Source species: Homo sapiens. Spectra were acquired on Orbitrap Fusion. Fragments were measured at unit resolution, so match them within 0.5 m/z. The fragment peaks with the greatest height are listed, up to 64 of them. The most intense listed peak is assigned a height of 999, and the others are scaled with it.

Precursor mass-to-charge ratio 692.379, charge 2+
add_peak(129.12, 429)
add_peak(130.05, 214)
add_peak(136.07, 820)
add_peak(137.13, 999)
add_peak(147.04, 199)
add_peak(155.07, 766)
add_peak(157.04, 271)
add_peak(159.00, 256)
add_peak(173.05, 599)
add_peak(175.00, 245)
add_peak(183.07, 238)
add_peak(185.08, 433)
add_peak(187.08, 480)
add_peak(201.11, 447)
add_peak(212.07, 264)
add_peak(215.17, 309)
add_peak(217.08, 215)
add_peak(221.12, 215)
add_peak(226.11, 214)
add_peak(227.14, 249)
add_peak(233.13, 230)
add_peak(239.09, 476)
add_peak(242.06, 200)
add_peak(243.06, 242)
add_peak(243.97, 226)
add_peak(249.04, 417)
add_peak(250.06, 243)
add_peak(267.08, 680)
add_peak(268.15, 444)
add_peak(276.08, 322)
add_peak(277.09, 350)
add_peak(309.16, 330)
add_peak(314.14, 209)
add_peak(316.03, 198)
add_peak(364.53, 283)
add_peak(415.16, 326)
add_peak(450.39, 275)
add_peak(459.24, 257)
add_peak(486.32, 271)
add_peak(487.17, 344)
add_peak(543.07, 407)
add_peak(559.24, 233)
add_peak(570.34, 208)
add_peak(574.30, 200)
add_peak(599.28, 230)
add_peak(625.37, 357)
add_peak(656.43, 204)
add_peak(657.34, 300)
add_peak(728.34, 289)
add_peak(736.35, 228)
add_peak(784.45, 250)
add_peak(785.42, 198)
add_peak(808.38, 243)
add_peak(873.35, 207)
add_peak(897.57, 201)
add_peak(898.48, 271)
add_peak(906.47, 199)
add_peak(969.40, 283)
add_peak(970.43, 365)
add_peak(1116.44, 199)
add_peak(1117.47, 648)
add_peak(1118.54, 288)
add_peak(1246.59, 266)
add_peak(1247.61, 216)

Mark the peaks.
136.07: imm(Y)
137.13: y1-H2O
155.07: y1
239.09: a2
249.04: b2-H2O
267.08: b2
364.53: y7^2 or b7^2
415.16: y3
459.24: a4
486.32: y4
487.17: b4
543.07: y5
656.43: y6
657.34: b6
728.34: b7
784.45: y8
897.57: y9
898.48: b9
969.40: b10
1116.44: b11
1117.47: y11
1118.54: y11 M+1
1246.59: y12
1247.61: y12 M+1

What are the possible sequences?
HEGYLGAIGAFLK[+8.0142]
Match confidence: 99%

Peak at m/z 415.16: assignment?
Peak at m/z 415.16, assigned y3: the last 3 residues (FLK), charge 1+.